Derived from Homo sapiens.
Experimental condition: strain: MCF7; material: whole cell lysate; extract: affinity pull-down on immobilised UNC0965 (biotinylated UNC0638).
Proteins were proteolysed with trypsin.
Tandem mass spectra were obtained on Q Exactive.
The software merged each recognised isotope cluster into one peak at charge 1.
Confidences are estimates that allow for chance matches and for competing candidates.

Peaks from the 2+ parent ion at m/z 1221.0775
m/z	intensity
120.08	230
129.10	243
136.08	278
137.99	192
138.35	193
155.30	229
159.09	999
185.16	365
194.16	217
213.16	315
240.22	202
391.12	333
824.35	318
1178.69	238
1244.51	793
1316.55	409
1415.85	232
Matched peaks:
immonium Y	136.08
a2	185.16
b2	213.16
y7	824.35
y10	1244.51
Likeliest peptide: LVVTQEDVELAYQEAMMNMAR (0.60)